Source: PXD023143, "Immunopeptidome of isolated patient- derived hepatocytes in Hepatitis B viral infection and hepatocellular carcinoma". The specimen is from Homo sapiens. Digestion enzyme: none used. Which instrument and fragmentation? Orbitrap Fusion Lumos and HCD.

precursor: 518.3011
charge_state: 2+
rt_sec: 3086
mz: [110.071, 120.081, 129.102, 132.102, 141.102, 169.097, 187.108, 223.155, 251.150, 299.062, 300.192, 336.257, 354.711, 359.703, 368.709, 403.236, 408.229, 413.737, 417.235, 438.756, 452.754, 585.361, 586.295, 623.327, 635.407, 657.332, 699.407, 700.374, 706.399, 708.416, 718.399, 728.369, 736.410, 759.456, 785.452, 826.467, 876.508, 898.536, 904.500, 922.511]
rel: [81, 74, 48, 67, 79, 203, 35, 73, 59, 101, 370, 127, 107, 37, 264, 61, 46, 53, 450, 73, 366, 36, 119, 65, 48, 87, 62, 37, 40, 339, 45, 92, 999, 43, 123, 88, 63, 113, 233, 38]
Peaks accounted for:
  132.102 y1 +L
  300.192 y3 +PA
  785.452 y7
  898.536 y8 +I
  251.150 b2 +HI
  623.327 b5 +RES
  736.410 b6 +L
  368.709 b6 2+
  417.235 b7 2+ +P
  904.500 b8 +A
  452.754 b8 2+
  718.399 b6-H2O
  359.703 b6-H2O 2+
  408.229 b7-H2O 2+
  223.155 a2
  708.416 a6
  876.508 a8
  141.102 PA-CO internal
  169.097 PA internal
  110.071 imm H
Candidate: HIRESLPAL
P(correct): 0.99
PTMs: none
Molecular formula: C46H78N14O13
Intensity explained: 75%
Precursor neutral mass: 1034.588 Da
Order not shown by the fragments: R3-S5